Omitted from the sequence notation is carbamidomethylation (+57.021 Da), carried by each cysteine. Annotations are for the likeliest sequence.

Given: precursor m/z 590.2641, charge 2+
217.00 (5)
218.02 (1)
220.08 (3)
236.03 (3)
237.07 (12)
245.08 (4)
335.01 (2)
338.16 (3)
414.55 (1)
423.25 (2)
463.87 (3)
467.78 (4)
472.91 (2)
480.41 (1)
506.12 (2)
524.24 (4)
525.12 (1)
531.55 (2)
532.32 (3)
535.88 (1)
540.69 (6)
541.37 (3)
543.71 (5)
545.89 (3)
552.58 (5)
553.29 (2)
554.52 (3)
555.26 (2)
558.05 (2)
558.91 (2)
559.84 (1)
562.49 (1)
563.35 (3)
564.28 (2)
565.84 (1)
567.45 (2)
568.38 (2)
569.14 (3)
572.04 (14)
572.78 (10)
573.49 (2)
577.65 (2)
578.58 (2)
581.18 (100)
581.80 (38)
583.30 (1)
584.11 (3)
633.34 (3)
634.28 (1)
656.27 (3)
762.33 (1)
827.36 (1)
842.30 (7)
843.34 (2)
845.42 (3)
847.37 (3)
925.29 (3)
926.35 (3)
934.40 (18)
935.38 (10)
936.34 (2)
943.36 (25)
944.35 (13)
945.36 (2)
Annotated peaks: precursor-H2O^2+ 581.18 | y_9 943.36 | b_2 237.07 | y_8 842.30 | y_10^2+ 540.69 | b_5 524.24 | y_6 656.27 | b_3 338.16 | b_8 845.42 | y_2 236.03 | y_5 569.14 | y_9-H2O 925.29 | y_8 iso1 843.34 | b_5 iso1 525.12
Matches:
1. VHTGESPHVCG	0.99
Modifications: only the fixed ones | Molecular formula: C48H74N16O17S | Mass error: -0.2 ppm | Matched intensity: 46% | Backbone bonds with an ion: 7 of 10 | Specificity: one end was not made by the enzyme | Order not fixed by the main ion series: G4-E5, P7-H8, C10-G11

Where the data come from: Sample conditions: run type: standard; material: synthetic tryptic peptide pool. These are CID spectra acquired on Orbitrap Fusion ETD. Expect fragment mass errors of up to 0.5 m/z. Source: synthetic peptides.